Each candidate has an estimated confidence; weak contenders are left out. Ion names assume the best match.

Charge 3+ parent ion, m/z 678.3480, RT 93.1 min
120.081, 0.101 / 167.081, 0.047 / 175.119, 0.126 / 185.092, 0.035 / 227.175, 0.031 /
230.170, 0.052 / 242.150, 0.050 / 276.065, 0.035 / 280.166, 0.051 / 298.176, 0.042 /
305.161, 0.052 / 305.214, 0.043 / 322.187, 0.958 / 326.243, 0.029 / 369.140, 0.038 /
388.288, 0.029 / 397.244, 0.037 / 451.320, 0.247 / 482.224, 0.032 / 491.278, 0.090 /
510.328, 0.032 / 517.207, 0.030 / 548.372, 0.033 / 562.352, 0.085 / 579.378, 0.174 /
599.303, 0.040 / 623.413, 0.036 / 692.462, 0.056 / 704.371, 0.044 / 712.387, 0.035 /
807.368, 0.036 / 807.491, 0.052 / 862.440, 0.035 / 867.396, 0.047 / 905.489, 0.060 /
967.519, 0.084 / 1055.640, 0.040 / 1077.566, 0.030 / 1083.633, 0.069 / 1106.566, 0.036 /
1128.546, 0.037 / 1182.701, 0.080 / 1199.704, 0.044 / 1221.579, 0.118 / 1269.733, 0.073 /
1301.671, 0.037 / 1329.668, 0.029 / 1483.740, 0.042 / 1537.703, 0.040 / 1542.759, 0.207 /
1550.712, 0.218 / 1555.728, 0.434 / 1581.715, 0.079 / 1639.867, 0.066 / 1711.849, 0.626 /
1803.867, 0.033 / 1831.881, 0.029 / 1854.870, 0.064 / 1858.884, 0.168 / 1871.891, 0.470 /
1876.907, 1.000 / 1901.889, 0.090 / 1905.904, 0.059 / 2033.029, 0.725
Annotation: none made
Assignment: unknown

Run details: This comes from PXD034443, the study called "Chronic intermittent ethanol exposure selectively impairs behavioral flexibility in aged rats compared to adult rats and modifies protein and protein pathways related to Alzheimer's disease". Sample from Rattus norvegicus. Sample conditions: material: hippocampus; time: young adult (8 weeks old at start); tmt mix: ethanol gavage and water gavage rats; fraction: 24. enzyme=trypsin. Mass spectrometer used: Q Exactive HF.